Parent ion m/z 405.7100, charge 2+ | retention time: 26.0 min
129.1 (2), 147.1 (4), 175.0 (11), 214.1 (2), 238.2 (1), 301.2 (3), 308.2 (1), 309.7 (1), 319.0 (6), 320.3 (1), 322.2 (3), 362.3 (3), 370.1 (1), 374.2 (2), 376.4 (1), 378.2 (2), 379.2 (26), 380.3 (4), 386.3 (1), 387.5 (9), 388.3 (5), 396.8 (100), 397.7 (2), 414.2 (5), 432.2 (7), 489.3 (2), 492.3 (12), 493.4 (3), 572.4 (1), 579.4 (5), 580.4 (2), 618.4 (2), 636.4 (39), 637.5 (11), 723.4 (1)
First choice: SSGSLGFR
Estimated confidence: near certain
PTMs: none
Monoisotopic mass: 809.4032 Da
Explained intensity: 83%
Observed mass: 809.405 Da
Annotation:
129.1 2 ?
147.1 4 a2
175.0 11 b2 or y1
214.1 2 ?
238.2 1 ?
301.2 3 b4-H2O
308.2 1 ?
309.7 1 ?
319.0 6 ?
320.3 1 ?
322.2 3 y2
362.3 3 ?
370.1 1 ?
374.2 2 ?
376.4 1 ?
378.2 2 ?
379.2 26 y3
380.3 4 y3 iso1
386.3 1 ?
387.5 9 ?
388.3 5 ?
396.8 100 parent-H2O++
397.7 2 ?
414.2 5 b5-H2O
432.2 7 b5
489.3 2 ?
492.3 12 y4
493.4 3 y4 iso1
572.4 1 ?
579.4 5 y5
580.4 2 y5 iso1
618.4 2 ?
636.4 39 y6
637.5 11 y6 iso1
723.4 1 ?

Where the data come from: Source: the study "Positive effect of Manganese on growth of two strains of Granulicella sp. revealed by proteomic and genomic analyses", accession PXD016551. Taxon: Granulicella sp. Conditions of this sample: strain: WH15; genome: CP042596; material: cells (cytosolic protein extract); time: day 4 of growth; medium: PSYL5 medium. The proteins underwent trypsin digestion. Note that the data were acquired on LTQ Orbitrap Velos with CID fragmentation. Expect fragment mass errors of up to 0.5 m/z.